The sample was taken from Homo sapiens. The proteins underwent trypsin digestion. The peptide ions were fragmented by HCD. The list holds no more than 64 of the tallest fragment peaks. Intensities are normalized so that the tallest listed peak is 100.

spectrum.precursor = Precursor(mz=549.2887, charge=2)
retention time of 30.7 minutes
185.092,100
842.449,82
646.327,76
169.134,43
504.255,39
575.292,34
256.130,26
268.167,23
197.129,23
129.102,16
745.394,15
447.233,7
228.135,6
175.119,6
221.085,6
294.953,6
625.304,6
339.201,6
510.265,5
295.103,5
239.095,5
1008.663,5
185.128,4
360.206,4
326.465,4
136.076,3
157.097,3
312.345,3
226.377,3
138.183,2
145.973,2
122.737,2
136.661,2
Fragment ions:
mz,ion
185.092,b2
842.449,y10
646.327,y8
169.134,internal PV-CO
504.255,y6
575.292,y7
256.130,b3
268.167,internal APV
197.129,internal PV
745.394,y9
447.233,y5
228.135,a3
175.119,y1
339.201,internal AAPV
157.097,a2
Peptide: [+42.0106]-AAAPVAAGSGAGR [99%]
Theoretical neutral mass: 1096.5625 Da
Precursor mass error: +0.3 ppm
Explained intensity: 85%
Backbone bonds with an ion: 8 of 12
From protein: Short transient receptor potential channel 4-associated protein (TRPC4AP, Q8TEL6)
Protein positions: 2-14
Observed mass: 1096.563 Da